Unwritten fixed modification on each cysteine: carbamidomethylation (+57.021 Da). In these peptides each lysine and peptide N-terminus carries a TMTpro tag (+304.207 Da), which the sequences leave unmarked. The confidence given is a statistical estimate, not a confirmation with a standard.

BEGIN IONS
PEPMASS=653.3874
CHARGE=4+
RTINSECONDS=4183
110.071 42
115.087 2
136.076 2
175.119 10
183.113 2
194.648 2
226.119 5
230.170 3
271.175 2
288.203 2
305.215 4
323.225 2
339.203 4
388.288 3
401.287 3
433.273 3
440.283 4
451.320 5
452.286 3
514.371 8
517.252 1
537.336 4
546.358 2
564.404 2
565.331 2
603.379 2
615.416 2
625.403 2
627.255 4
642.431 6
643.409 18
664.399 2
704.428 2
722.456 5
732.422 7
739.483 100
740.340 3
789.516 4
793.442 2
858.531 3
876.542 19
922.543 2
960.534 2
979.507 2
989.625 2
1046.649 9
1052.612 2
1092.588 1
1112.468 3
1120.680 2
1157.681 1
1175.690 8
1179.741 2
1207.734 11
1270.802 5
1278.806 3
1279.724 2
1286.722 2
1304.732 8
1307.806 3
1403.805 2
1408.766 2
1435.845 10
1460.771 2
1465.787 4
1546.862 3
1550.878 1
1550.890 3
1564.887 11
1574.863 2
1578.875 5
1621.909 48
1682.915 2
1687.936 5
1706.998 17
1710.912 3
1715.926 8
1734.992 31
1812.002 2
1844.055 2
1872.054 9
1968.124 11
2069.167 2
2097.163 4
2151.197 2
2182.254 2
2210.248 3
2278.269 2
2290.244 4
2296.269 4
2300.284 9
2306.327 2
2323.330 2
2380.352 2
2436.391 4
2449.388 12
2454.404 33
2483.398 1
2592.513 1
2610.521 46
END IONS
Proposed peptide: Q[Ammonia-loss]VKPYVEEGLHPQIIIR
Match probability: 0.35
Alternatives: none
Neutral mass: 2609.520 Da
Fragment assignments:
739.483	y6+
1621.909	b9+
2610.521	parent+
110.071	Imm-H
1734.992	b10+
876.542	y7+
1706.998	a10+
1564.887	b8+
1207.734	b5+
1435.845	b7+
175.119	y1+
1046.649	y9+
1872.054	b11+
1175.690	y10+
514.371	y4+
1304.732	y11+
642.431	y5+
226.119	PQ internal
722.456	y6-NH3+
339.203	PQI internal
2097.163	b13+
305.215	cleaved tag
401.287	y3+
2210.248	b14+
452.286	PQII internal
2182.254	a14+
1403.805	y12+
2323.330	b15+
989.625	y8+
625.403	y5-NH3+
1286.722	y11-H2O+
1179.741	a5+
1844.055	a11+
288.203	y2+
2069.167	a13+
136.076	Imm-Y
271.175	y2-NH3+
1157.681	y10-H2O+

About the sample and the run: Organism of origin: Rattus norvegicus. Conditions of this sample: material: hippocampus; time: young adult (8 weeks old at start); tmt mix: ethanol gavage and water gavage rats; fraction: 10. Digestion was done with trypsin. Acquired on Q Exactive HF.